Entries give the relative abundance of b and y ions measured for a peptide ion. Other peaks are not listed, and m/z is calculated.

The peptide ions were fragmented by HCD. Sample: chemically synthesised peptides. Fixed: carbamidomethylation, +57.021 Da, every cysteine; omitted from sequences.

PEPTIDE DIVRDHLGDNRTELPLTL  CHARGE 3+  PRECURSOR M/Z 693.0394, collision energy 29
132.102 / 2886 (y1);
229.118 / 260 (b2);
233.150 / 5977 (y2);
368.690 / 769 (b6(2+));
425.233 / 308 (b7(2+));
443.286 / 739 (y4);
453.743 / 411 (b8(2+));
511.257 / 803 (b9(2+));
586.320 / 219 (y10(2+));
599.315 / 1028 (b5);
646.329 / 460 (b11(2+));
736.374 / 1384 (b6);
761.374 / 4385 (b13(2+));
817.916 / 10000 (b14(2+));
866.442 / 1682 (b15(2+));
906.479 / 338 (b8);
922.984 / 9443 (b16(2+));
973.508 / 1913 (b17(2+));
1021.506 / 1908 (b9);
1056.605 / 394 (y9);
1228.653 / 460 (y11)

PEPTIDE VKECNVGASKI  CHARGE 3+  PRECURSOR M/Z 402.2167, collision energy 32
132.102 / 460 (y1);
209.637 / 281 (y4(2+));
228.171 / 1080 (b2);
259.126 / 82 (b4(2+));
260.197 / 3862 (y2);
287.682 / 113 (y6(2+));
316.147 / 277 (b5(2+));
347.229 / 4001 (y3);
357.213 / 988 (b3);
418.266 / 2035 (y4);
473.227 / 73 (b9(2+));
475.287 / 10000 (y5);
489.240 / 391 (y9(2+));
517.244 / 1624 (b4);
553.287 / 420 (y10(2+));
574.356 / 667 (y6);
631.287 / 3428 (b5);
848.429 / 94 (y8)

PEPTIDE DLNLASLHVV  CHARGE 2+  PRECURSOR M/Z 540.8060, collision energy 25
118.086 / 241 (y1);
217.155 / 528 (y2);
229.118 / 4067 (b2);
343.161 / 7705 (b3);
354.214 / 1356 (y3);
369.729 / 109 (y7(2+));
426.751 / 1915 (y8(2+));
432.732 / 201 (b8(2+));
456.245 / 2976 (b4);
467.298 / 1032 (y4);
482.267 / 936 (b9(2+));
483.293 / 224 (y9(2+));
527.282 / 1410 (b5);
554.330 / 5283 (y5);
614.314 / 226 (b6);
625.367 / 10000 (y6);
727.398 / 54 (b7);
738.451 / 2952 (y7);
852.494 / 4399 (y8);
864.457 / 342 (b8);
963.526 / 194 (b9)

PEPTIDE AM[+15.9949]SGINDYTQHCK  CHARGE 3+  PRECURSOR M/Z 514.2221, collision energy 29
147.113 / 944 (y1);
219.080 / 1770 (b2);
306.112 / 367 (b3);
307.143 / 1760 (y2);
337.158 / 437 (y5(2+));
363.133 / 127 (b4);
418.690 / 1130 (y6(2+));
444.202 / 1622 (y3);
476.203 / 674 (y7(2+));
533.225 / 2749 (y8(2+));
572.261 / 709 (y4);
589.767 / 1069 (y9(2+));
590.260 / 673 (b6);
618.277 / 2386 (y10(2+));
661.793 / 10000 (y11(2+));
673.309 / 2130 (y5);
705.287 / 350 (b7);
836.372 / 1097 (y6);
951.399 / 1083 (y7);
1065.442 / 1581 (y8)

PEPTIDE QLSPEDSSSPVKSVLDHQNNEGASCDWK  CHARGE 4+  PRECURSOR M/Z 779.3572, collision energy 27
147.113 / 664 (y1);
242.150 / 3457 (b2);
329.182 / 1995 (b3);
333.192 / 4106 (y2);
448.219 / 279 (y3);
602.967 / 282 (b17(3+));
608.250 / 205 (y4);
654.767 / 539 (y11(2+));
663.302 / 561 (y17(3+));
695.282 / 621 (y5);
721.362 / 168 (b14(2+));
723.297 / 1294 (y12(2+));
728.676 / 923 (y19(3+));
757.687 / 473 (y20(3+));
780.810 / 517 (y13(2+));
786.698 / 588 (y21(3+));
815.708 / 1971 (y22(3+));
823.340 / 1949 (y7);
837.352 / 786 (y14(2+));
854.050 / 3037 (y23(3+));
886.886 / 332 (y15(2+));
897.065 / 1450 (y24(3+));
929.416 / 9561 (y25(3+));
930.402 / 7739 (y16(2+));
931.400 / 937 (b9);
958.426 / 10000 (y26(3+));
994.450 / 556 (y17(2+));
996.121 / 319 (y27(3+));
1043.984 / 270 (y18(2+));
1066.426 / 525 (y9);
1092.511 / 1052 (y19(2+));
1136.027 / 395 (y20(2+));
1179.543 / 365 (y21(2+));
1180.469 / 901 (y10);
1280.572 / 253 (y23(2+));
1308.527 / 307 (y11);
1345.093 / 151 (y24(2+))

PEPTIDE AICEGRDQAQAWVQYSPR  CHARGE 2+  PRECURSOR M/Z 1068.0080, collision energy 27
272.172 / 1510 (y2);
359.204 / 1248 (y3);
600.775 / 1098 (b11(2+));
650.326 / 1824 (y5);
687.324 / 1693 (b6);
743.349 / 1115 (b13(2+));
749.394 / 1209 (y6);
802.351 / 5801 (b7);
831.411 / 10000 (y14(2+));
935.473 / 1815 (y7);
1006.510 / 1864 (y8);
1032.489 / 1510 (y17(2+));
1333.665 / 5771 (y11);
1448.692 / 1097 (y12);
1485.690 / 2031 (b13);
1863.844 / 1250 (b16)

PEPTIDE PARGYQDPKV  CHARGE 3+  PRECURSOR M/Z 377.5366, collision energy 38
118.086 / 3511 (y1);
169.097 / 1748 (b2);
191.614 / 547 (b4(2+));
246.181 / 10000 (y2);
273.145 / 1292 (b5(2+));
325.198 / 2690 (b3);
337.174 / 1743 (b6(2+));
343.234 / 5112 (y3);
382.220 / 2549 (b4);
394.688 / 1416 (b7(2+));
545.283 / 8315 (b5);
586.320 / 384 (y5);
673.342 / 3047 (b6);
788.369 / 5913 (b7)

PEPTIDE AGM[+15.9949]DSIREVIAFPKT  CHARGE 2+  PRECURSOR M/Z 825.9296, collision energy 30
120.066 / 108 (y1);
248.160 / 1367 (y2);
276.101 / 81 (b3);
345.213 / 10000 (y3);
391.128 / 148 (b4);
438.698 / 276 (b8(2+));
488.232 / 993 (b9(2+));
492.282 / 1761 (y4);
544.774 / 995 (b10(2+));
563.319 / 948 (y5);
580.292 / 815 (b11(2+));
630.869 / 612 (y11(2+));
676.403 / 226 (y6);
688.383 / 127 (y12(2+));
702.353 / 158 (b13(2+));
766.401 / 232 (b14(2+));
876.388 / 258 (b8);
975.456 / 975 (b9);
1088.541 / 1124 (b10);
1159.578 / 3020 (b11);
1306.646 / 8330 (b12)